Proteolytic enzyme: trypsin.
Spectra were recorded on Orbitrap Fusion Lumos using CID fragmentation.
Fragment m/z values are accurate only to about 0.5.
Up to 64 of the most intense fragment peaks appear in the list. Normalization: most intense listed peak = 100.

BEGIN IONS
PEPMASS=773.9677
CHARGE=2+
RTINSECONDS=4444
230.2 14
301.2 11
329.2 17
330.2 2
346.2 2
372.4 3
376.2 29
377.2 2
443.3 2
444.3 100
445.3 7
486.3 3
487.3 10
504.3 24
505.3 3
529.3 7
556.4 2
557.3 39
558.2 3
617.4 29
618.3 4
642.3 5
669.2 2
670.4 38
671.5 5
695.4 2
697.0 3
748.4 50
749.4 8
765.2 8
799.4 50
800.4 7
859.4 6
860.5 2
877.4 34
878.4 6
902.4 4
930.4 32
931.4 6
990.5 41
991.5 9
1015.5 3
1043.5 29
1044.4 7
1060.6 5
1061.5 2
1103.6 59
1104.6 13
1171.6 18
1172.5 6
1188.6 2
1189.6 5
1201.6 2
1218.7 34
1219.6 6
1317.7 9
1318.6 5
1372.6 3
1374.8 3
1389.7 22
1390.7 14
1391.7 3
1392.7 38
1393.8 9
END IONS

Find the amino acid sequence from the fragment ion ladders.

The neutral mass calculated from the precursor m/z 773.9677 and charge 2+ is 1545.921 Da.

From a start of water plus a proton (19.018), the y ions read from the C-terminal end:
y1 376.2: +357.2 = K(+229.16)
y2 504.3: +128.1 = Q
y3 617.4: +113.1 = L/I
y4 748.4: +131.0 = M
y5 877.4: +129.0 = E
y6 990.5: +113.1 = L/I
y7 1103.6: +113.1 = L/I
y8 1218.7: +115.1 = D
Subtracting the last y ion from MH+: 328.2 = V with the terminal +229.16

b series | from N-terminus | start H+ (1.007):
b1 329.2: +328.2 = V with the terminal +229.16
b2 444.3: +115.1 = D
b3 557.3: +113.0 = L/I
b4 670.4: +113.1 = L/I
b5 799.4: +129.0 = E
b6 930.4: +131.0 = M
b7 1043.5: +113.1 = L/I
b8 1171.6: +128.1 = Q
(MH+ - H2O) less the final b ion: 357.3 = K(+229.16)

Sequence matched: [TMT6plex]-VDILEMLQK[TMT6plex] (theoretical mass 1545.921 Da). These steps cannot tell L from I.

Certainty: 0.99
Fragment annotation: 376.2 -> y1, 504.3 -> y2, 617.4 -> y3, 748.4 -> y4, 877.4 -> y5, 990.5 -> y6, 1103.6 -> y7, 1218.7 -> y8, 329.2 -> b1, 444.3 -> b2, 557.3 -> b3, 670.4 -> b4, 799.4 -> b5, 930.4 -> b6, 1043.5 -> b7, 1171.6 -> b8, 486.3 -> y2-18, 487.3 -> y2-17, 859.4 -> y5-18, 301.2 -> a1, 529.3 -> a3, 642.3 -> a4, 902.4 -> a6, 1015.5 -> a7, 377.2 -> y1 iso1, 445.3 -> b2 iso1, 505.3 -> y2 iso1, 558.2 -> b3 iso1, 618.3 -> y3 iso1, 671.5 -> b4 iso1, 749.4 -> y4 iso1, 800.4 -> b5 iso1, 878.4 -> y5 iso1, 931.4 -> b6 iso1, 991.5 -> y6 iso1, 1044.4 -> b7 iso1, 1104.6 -> y7 iso1, 1172.5 -> b8 iso1, 1219.6 -> y8 iso1